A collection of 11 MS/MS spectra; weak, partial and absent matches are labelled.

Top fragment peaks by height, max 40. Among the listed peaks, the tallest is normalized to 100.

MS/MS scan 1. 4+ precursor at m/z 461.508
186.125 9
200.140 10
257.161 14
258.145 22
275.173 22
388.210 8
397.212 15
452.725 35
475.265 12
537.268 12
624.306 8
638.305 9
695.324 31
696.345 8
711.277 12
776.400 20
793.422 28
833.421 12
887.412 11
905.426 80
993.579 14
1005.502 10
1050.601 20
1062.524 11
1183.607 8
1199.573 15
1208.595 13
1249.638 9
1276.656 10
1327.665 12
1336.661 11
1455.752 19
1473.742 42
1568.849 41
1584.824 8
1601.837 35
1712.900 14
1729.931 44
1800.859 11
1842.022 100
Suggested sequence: IKKPEGK(cam)PDQKFDQK (25%) or (cam)-IKKPEGKPDQKFDQK (20%) or IKK(cam)PEGKPDQKFDQK (10%) or IK(cam)KPEGKPDQKFDQK (10%)
Fragment ions (top candidate): 275.173 [y2], 537.268 [y4], 793.422 [y6], 397.212 [y6++], 1005.502 [y8], 1473.742 [y12], 1601.837 [y13], 1729.931 [y14], 1050.601 [b9], 1568.849 [b13], 257.161 [y2-H2O], 258.145 [y2-NH3], 776.400 [y6-NH3], 388.210 [y6-H2O++], 1584.824 [y13-NH3], 1712.900 [y14-NH3]

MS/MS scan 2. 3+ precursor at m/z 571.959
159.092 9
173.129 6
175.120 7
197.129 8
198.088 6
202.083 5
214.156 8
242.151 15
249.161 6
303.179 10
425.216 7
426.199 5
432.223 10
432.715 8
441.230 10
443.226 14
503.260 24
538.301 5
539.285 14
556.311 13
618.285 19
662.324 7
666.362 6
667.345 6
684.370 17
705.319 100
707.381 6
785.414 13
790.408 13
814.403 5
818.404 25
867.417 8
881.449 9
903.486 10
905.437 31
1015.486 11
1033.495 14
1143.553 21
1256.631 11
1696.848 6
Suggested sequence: QLK(cam)EQQM(ox)VMRGHR (15%) or (cam)-QLKEQQMVM(ox)RGHR (15%) or QLK(cam)EQQMVM(ox)RGHR (10%)
Fragment ions (top candidate): 175.120 [y1], 242.151 [b2], 556.311 [b4], 684.370 [b5], 538.301 [b4-H2O], 539.285 [b4-NH3], 666.362 [b5-H2O], 667.345 [b5-NH3], 214.156 [a2]

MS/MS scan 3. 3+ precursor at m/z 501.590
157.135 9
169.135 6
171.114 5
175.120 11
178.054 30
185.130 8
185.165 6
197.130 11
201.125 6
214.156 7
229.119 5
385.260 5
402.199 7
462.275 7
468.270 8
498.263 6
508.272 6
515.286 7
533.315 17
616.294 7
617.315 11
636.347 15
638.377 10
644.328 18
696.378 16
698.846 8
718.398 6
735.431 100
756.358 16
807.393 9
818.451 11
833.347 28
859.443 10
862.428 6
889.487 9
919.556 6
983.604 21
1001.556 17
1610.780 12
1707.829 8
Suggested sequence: (cam)-KSEIEYYAMLAK (40%) or K(cam)SEIEYYAMLAK (25%) or KSE(cam)IEYYAMLAK (5%)
Fragment ions (top candidate): 462.275 [y4], 533.315 [y5], 696.378 [y6], 859.443 [y7], 402.199 [b3], 515.286 [b4], 644.328 [b5], 807.393 [b6], 201.125 [y2-NH3], 498.263 [b4-NH3]

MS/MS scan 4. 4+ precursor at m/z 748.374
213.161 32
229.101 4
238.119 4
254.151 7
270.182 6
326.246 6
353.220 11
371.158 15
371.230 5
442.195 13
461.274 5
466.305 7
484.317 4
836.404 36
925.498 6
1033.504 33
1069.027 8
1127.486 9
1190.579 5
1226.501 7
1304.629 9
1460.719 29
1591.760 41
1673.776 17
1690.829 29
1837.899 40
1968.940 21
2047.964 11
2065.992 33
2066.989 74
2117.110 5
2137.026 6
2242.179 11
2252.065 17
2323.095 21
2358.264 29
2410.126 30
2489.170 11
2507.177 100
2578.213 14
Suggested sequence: VIISAPSADAPMFVMGVNHEK(cam)YDNSLK (35%) or VIISAPSADAPMFVMGVNH(cam)EKYDNSLK (25%) or VIISAPSADAPMFVMGVNHE(cam)KYDNSLK (10%) or VIISAPSADAPMFVMGVNHEKYD(cam)NSLK (5%)
Fragment ions (top candidate): 461.274 [y4], 1190.579 [y9], 1304.629 [y10], 1460.719 [y12], 1591.760 [y13], 1690.829 [y14], 1837.899 [y15], 1968.940 [y16], 2065.992 [y17], 1033.504 [y17++], 2137.026 [y18], 1069.027 [y18++], 2252.065 [y19], 2323.095 [y20], 2410.126 [y21], 2507.177 [y22], 836.404 [y22+++], 2578.213 [y23], 213.161 [b2], 326.246 [b3], 484.317 [b5], 925.498 [b10], 2047.964 [y17-H2O], 2489.170 [y22-H2O], 466.305 [b5-H2O], 229.101 [internal PM], 371.158 [internal PSAD], 442.195 [internal PSADA], 2066.989 [y17 isotope]

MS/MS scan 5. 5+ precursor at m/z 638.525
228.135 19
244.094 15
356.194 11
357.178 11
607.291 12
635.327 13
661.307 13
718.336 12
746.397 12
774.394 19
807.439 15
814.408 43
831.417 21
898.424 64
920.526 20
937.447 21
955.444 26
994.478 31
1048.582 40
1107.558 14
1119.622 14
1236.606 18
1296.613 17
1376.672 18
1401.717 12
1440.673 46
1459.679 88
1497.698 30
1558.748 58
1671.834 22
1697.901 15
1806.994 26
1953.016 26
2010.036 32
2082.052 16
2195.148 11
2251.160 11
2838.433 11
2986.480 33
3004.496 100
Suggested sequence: ALSDH(cam)HIYLEGTLLKPNMVTPGHAC(cam)TQK (15%) or ALSDHH(cam)IYLEGTLLKPNMVTPGHAC(cam)TQK (15%) or (cam)-ALSDHHIYLEGTLLKPNMVTPGHAC(cam)TQK (10%)
Fragment ions (top candidate): 607.291 [y5], 898.424 [y8], 1440.673 [y13], 1953.016 [y18], 2082.052 [y19], 2195.148 [y20], 1401.717 [y24++], 3004.496 [y26], 718.336 [b6], 831.417 [b7], 994.478 [b8], 1107.558 [b9], 1236.606 [b10], 2986.480 [y26-H2O], 1376.672 [b12-H2O]

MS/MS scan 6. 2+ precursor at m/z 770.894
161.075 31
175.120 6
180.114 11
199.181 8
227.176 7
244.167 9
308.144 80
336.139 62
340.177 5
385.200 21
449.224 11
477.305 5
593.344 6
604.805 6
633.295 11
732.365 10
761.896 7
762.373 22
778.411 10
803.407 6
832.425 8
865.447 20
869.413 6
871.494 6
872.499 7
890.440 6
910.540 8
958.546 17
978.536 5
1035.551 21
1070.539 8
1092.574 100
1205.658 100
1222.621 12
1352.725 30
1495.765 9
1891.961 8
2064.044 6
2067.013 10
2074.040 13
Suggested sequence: (cam)-MFIGGLSWDTTKK (60%) or M(cam)FIGGLSWDTTKK (30%)
Fragment ions (top candidate): 477.305 [y4], 778.411 [y6], 865.447 [y7], 978.536 [y8], 1035.551 [y9], 1092.574 [y10], 1205.658 [y11], 1352.725 [y12], 336.139 [b2], 449.224 [b3], 161.075 [a1], 308.144 [a2], 761.896 [parent-H2O++]

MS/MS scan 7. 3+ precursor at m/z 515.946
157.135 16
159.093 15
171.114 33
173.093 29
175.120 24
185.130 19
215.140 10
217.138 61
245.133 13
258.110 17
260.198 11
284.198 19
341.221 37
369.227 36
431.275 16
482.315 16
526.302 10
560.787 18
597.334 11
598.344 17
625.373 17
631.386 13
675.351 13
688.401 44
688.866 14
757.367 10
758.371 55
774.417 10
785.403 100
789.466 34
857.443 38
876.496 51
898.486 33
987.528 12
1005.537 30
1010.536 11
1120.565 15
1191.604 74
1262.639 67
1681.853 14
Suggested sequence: GILAADESTGSIAK(cam)R (70%)
Fragment ions: 175.120 [y1], 431.275 [y3], 631.386 [y5], 789.466 [y7], 876.496 [y8], 1005.537 [y9], 1120.565 [y10], 560.787 [y10++], 1191.604 [y11], 1262.639 [y12], 171.114 [b2], 284.198 [b3], 987.528 [y9-H2O], 157.135 [internal LA-CO], 185.130 [internal LA], 258.110 [internal AAD]

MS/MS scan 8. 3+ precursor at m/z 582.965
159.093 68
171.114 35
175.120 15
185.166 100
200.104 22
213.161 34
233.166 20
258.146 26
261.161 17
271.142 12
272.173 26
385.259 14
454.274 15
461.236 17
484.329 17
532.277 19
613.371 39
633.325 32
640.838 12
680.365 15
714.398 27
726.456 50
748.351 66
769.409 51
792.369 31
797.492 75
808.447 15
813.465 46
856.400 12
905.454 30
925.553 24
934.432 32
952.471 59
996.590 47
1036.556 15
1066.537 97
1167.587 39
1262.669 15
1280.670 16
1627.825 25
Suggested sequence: (cam)-GPIKFNVWDTAGQEK (25%) or GPIK(cam)FNVWDTAGQEK (10%)
Fragment ions (top candidate): 461.236 [y4], 532.277 [y5], 633.325 [y6], 748.351 [y7], 934.432 [y8], 714.398 [b6], 813.465 [b7], 258.146 [y2-H2O], 159.093 [imm(W)]

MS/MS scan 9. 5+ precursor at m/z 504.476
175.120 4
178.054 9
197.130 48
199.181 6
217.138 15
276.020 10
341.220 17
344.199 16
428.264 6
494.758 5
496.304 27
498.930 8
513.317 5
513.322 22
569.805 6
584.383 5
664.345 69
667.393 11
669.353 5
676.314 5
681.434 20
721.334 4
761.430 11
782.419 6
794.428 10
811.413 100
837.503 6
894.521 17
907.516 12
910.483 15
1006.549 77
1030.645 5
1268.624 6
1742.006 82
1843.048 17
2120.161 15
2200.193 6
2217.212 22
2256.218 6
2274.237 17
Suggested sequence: IMGPNYTPGKK(cam)EDLYLKPIQR (15%) or IMGPNYTPGK(cam)KEDLYLKPIQR (15%)
Fragment ions (top candidate): 175.120 [y1], 513.317 [y4], 1030.645 [y8], 1742.006 [y14], 1843.048 [y15], 2120.161 [y17], 2217.212 [y18], 2274.237 [y19], 676.314 [b6], 669.353 [b17+++], 2200.193 [y18-NH3], 2256.218 [y19-H2O], 217.138 [a2]

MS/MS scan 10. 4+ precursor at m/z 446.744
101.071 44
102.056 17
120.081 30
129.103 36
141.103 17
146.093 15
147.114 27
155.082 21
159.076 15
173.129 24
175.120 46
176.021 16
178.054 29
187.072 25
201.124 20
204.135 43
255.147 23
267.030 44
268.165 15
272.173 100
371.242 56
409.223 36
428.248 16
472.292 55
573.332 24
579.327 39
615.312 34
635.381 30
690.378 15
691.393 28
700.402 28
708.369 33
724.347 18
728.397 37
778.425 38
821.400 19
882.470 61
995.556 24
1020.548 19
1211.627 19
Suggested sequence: KGEK(cam)DIPGLTDTTVPR (45%) or KGE(cam)KDIPGLTDTTVPR (10%) or KGEKD(cam)IPGLTDTTVPR (10%) or (cam)-KGEKDIPGLTDTTVPR (5%)
Fragment ions (top candidate): 175.120 [y1], 272.173 [y2], 371.242 [y3], 472.292 [y4], 573.332 [y5], 615.312 [b5], 728.397 [b6], 882.470 [b8], 995.556 [b9], 1211.627 [b11], 255.147 [y2-NH3], 700.402 [a6], 268.165 [internal IPG], 102.056 [imm(E)]

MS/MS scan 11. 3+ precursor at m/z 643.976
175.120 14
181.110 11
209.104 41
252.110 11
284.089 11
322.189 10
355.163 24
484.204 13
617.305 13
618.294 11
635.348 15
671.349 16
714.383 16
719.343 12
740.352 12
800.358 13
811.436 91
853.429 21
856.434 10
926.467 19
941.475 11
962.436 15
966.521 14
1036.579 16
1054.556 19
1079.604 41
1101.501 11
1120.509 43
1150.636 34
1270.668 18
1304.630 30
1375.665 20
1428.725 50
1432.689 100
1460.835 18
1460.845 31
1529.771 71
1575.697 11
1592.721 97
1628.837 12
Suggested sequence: EGDVTSGMVKDPPDVLDR (90%)
Fragment ions: 175.120 [y1], 714.383 [y6], 811.436 [y7], 926.467 [y8], 1054.556 [y9], 671.349 [y12++], 1428.725 [y13], 1529.771 [y14], 1628.837 [y15], 284.089 [b3-H2O], 484.204 [b5-H2O], 1101.501 [b11-H2O]

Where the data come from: Source organism: Homo sapiens. Digest: trypsin. The mass spectrometer used for acquisition was Orbitrap Exploris 480. Peaks come from MaxQuant's processed lists, in which most multiply charged fragments are given as 1+.